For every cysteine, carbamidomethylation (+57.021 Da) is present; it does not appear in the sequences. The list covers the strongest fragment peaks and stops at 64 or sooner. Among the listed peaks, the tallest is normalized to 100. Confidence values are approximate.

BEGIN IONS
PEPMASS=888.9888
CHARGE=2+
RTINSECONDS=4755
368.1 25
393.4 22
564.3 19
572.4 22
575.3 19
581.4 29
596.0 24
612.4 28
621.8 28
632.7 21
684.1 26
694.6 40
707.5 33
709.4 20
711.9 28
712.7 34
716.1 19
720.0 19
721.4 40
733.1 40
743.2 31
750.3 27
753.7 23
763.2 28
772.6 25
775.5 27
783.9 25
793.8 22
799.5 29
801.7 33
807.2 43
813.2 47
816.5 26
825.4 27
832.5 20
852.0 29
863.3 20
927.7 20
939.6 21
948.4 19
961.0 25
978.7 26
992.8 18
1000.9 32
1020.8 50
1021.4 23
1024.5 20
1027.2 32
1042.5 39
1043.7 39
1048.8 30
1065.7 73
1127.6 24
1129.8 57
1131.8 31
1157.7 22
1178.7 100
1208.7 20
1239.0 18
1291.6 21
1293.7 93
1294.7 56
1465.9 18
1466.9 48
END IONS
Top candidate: ELLKDLSKEAQEVFK, probability 99%
PTMs: none
Molecular formula: C80H133N19O26
Mass error: -2.2 ppm
Share of listed intensity explained: 29%
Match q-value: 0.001
Protein match: Apolipoprotein B-100 (APOB, P04114)
Residues: 4271-4285
Taxon: Homo sapiens
Observed mass: 1775.963 Da
Residues the ladder does not order: E1-K4, Q11-E12, V13-K15
Assigned peaks: 393.4 -> y3, 581.4 -> b5-H2O, 712.7 -> b6, 721.4 -> y6, 799.5 -> b7, 832.5 -> y7-H2O, 927.7 -> b8, 978.7 -> y8, 1065.7 -> y9, 1127.6 -> b10, 1178.7 -> y10, 1293.7 -> y11, 1294.7 -> y11 iso1, 1465.9 -> b13-H2O

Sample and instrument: The sample analysed here came from Homo sapiens. Recorded for this sample: material: blood plasma, immunodepleted of 14 abundant proteins. Enzyme used for proteolysis: trypsin. For these measurements the instrument was LTQ Orbitrap Elite and fragmentation was done by CID. Fragment masses are of low resolution, good to about 0.5 m/z.